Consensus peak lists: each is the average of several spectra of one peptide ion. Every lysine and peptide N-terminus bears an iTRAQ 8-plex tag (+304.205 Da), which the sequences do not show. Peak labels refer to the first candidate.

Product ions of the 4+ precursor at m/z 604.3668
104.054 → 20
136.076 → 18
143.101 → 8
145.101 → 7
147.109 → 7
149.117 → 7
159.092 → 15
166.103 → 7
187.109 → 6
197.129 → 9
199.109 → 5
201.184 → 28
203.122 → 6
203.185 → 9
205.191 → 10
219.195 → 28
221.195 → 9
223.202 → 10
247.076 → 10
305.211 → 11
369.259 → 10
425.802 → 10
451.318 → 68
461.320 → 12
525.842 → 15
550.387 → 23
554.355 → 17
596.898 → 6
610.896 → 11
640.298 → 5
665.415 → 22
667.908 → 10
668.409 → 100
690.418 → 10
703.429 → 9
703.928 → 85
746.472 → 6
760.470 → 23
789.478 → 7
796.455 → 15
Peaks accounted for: y1 at 451.32, y2 at 550.39, y3 at 665.42, y4 at 796.46, b1 2+ at 369.26, b2 2+ at 425.80, b3 2+ at 461.32, b4 2+ at 525.84, b5 2+ at 554.36, b6 2+ at 610.90, b7 2+ at 668.41, b8 2+ at 703.93, b9 2+ at 760.47, internal MD at 247.08, immonium M at 104.05, intact tag at 305.21
Matches:
1) KLAEGLDALVMDVK (confidence 99%)
Elemental formula: C87[13C]21H188N25[15N]3O30S | Monoisotopic mass: 2413.4382 Da | Explained intensity: 65% | Cleavages seen: 13 of 13 | Protein: Thymidine phosphorylase (deoA, P07650) | Protein's organism: Escherichia coli | Order not fixed by the main ion series: none

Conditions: The sample is from Escherichia coli. The spectra were recorded with HCD fragmentation.